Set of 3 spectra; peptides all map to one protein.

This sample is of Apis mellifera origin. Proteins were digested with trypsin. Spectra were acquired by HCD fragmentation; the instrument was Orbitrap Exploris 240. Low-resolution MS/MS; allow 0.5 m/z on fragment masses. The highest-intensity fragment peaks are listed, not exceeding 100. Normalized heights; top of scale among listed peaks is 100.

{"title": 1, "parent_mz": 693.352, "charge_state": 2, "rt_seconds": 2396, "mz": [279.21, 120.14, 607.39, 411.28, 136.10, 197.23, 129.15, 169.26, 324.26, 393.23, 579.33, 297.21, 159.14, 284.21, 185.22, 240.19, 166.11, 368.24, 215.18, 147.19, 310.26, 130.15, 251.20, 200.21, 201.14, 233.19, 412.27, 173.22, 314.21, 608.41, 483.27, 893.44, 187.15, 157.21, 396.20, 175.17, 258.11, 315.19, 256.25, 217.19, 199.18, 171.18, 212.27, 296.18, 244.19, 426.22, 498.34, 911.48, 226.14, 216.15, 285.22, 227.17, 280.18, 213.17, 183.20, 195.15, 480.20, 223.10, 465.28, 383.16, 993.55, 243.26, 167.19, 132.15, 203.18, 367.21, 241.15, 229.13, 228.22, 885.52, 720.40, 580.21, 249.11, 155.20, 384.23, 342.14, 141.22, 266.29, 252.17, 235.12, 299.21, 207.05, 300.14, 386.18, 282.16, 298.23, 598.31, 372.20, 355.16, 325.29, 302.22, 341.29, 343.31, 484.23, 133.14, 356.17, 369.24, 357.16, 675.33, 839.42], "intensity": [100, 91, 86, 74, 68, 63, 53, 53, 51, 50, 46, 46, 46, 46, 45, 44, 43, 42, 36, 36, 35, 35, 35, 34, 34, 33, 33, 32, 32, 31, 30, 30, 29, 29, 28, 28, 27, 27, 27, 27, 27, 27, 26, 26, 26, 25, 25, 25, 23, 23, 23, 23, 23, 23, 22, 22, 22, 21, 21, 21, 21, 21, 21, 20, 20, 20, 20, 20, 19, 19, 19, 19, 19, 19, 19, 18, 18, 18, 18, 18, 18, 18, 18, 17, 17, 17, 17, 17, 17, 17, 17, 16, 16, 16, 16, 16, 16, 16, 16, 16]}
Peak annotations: 120.14 imm F, 166.11 y1, 240.19 b2-H2O, 258.11 b2, 279.21 y2, 297.21 b3-H2O, 386.18 a4, 396.20 b4-H2O, 483.27 b5-H2O, 598.31 b6, 885.52 y8, 893.44 b9-H2O, 911.48 b9
Top hit: EQGVSPPESPVIF, confident, 99%

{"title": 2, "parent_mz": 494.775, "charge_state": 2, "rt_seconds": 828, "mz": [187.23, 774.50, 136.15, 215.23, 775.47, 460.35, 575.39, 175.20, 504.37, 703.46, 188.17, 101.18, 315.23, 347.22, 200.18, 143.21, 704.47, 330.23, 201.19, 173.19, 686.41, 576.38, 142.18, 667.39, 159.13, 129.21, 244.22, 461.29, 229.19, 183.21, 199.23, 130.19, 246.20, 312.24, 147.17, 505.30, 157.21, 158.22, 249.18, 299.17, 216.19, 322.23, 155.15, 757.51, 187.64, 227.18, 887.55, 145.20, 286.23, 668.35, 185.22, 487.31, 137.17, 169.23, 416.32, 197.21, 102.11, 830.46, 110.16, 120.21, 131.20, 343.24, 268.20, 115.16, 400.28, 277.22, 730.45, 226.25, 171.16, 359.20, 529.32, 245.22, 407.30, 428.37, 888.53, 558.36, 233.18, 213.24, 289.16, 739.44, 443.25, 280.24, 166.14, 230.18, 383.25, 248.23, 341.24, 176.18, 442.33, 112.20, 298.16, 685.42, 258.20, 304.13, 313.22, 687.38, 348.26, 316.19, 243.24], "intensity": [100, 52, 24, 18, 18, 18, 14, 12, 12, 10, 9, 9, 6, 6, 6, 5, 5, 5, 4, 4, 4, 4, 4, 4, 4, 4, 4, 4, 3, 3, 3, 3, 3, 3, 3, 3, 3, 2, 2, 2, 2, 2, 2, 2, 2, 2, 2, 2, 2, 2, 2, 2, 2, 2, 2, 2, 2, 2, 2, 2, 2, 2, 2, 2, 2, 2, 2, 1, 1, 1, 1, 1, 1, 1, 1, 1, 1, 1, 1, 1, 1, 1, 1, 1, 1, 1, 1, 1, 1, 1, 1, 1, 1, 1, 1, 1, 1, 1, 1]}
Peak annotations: 157.21 y1-H2O, 175.20 y1, 187.23 a2, 215.23 b2, 229.19 y2-NH3, 246.20 y2, 286.23 b3, 330.23 y3-NH3, 347.22 y3, 460.35 y4, 461.29 y4 M+1, 575.39 y5, 576.38 y5 M+1, 686.41 y6-NH3, 687.38 y6-NH3 M+1, 703.46 y6, 704.47 y6 M+1, 757.51 y7-NH3, 774.50 y7, 775.47 y7 M+1, 887.55 y8, 888.53 y8 M+1
Top hit: TIAQDITAR, confident, 99%

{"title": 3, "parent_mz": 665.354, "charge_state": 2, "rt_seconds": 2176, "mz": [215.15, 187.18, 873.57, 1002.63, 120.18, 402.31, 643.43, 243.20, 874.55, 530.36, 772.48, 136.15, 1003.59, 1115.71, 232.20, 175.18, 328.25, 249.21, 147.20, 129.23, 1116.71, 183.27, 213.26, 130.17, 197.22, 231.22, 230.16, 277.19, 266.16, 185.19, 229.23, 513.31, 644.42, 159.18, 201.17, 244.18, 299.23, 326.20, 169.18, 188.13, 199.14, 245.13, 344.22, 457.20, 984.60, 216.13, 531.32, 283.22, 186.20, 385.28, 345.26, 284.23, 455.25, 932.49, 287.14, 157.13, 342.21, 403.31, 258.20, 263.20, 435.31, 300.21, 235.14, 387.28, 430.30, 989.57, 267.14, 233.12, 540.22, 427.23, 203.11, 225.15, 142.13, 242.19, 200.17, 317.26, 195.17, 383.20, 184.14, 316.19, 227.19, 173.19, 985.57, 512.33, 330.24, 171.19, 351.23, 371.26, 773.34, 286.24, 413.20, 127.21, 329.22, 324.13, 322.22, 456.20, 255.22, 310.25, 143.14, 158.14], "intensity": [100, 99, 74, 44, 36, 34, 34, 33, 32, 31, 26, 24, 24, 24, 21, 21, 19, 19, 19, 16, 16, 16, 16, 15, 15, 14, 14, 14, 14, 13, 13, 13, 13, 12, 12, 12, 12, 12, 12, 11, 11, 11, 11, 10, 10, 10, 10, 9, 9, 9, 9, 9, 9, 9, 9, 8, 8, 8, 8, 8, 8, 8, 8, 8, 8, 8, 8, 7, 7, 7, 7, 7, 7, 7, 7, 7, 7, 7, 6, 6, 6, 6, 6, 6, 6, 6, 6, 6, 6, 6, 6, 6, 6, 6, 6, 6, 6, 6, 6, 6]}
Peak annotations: 157.13 y1-H2O, 175.18 y1, 187.18 a2, 197.22 b2-H2O, 215.15 b2, 232.20 y2, 310.25 b3-H2O, 322.22 y6²⁺, 328.25 b3, 345.26 y3, 385.28 y4-NH3, 402.31 y4, 403.31 y4 M+1, 457.20 b4, 512.33 y5-H2O, 513.31 y5-NH3, 530.36 y5, 531.32 y5 M+1, 643.43 y6, 644.42 y6 M+1, 772.48 y7, 773.34 y7 M+1, 873.57 y8, 874.55 y8 M+1, 984.60 y9-H2O, 1002.63 y9, 1003.59 y9 M+1, 1115.71 y10, 1116.71 y10 M+1
Top hit: DVLETEIQGLGR, confident, 99%

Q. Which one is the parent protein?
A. Fumarylacetoacetate hydrolase domain-containing protein 2A isoform X1 (LOC410635, A0A7M7GA24).

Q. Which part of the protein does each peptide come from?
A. EQGVSPPESPVIF (152-164), TIAQDITAR (217-225), DVLETEIQGLGR (329-340).

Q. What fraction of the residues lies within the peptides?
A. Residue count: 34 covered of 346 total (10%).